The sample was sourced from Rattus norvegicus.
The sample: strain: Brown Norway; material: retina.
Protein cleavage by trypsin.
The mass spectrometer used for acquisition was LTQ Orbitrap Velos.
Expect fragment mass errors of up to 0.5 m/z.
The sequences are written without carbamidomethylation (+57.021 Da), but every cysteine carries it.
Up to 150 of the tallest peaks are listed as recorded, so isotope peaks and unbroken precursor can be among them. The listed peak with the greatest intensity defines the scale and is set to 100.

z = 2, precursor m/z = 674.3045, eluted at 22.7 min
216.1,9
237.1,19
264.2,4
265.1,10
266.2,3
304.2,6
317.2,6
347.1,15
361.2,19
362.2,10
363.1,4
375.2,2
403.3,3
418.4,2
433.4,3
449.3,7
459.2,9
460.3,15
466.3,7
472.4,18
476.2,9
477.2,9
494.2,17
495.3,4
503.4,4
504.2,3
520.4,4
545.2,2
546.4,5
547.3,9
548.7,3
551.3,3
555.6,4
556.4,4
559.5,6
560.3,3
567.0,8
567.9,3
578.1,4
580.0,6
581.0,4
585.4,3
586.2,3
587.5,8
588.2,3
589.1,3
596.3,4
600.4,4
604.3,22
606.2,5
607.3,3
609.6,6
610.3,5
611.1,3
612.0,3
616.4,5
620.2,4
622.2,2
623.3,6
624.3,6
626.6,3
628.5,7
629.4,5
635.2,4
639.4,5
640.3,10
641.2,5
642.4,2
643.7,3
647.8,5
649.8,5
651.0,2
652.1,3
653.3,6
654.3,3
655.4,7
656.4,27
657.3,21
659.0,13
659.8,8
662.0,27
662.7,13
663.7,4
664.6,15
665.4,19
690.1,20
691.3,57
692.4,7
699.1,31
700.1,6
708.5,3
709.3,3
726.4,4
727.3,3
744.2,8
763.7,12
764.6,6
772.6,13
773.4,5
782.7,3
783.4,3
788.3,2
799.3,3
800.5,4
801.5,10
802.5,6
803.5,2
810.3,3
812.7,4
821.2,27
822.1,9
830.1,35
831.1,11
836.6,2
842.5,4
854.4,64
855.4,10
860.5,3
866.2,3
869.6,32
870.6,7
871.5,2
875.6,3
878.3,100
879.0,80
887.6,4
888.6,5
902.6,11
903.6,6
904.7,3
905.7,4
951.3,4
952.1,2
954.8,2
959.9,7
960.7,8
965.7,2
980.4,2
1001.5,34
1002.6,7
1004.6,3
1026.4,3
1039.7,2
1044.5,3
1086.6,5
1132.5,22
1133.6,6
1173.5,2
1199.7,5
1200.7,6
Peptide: TNMFYSGSGVER
Confidence in the match: confident, 99%
Modified residues: none; Chemical formula: C57H86N16O20S; Calculated monoisotopic mass: 1346.5925 Da; Mass error: +1.4 ppm; Explained intensity: 30%; Backbone bonds with an ion: 10 of 11; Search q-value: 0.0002; Organism: Rattus norvegicus; Observed mass: 1346.594 Da
Fragment matches: b2 at 216.1 | y2 at 304.2 | b3 at 347.1 | y3 at 403.3 | y4 at 460.3 | a4 at 466.3 | b4-H2O at 476.2 | b4-NH3 at 477.2 | b4 at 494.2 | b4 isotope at 495.3 | y5 at 547.3 | y6 at 604.3 | b5-NH3 at 640.3 | b5-NH3 isotope at 641.2 | b5 at 657.3 | precursor-H2O++ at 665.4 | y7 at 691.3 | y7 isotope at 692.4 | b6-H2O at 726.4 | b6 at 744.2 | b7-H2O at 783.4 | y8 at 854.4 | y8 isotope at 855.4 | y9 at 1001.5 | y9 isotope at 1002.6 | b10-H2O at 1026.4 | b10 at 1044.5 | y10 at 1132.5 | y10 isotope at 1133.6 | b11 at 1173.5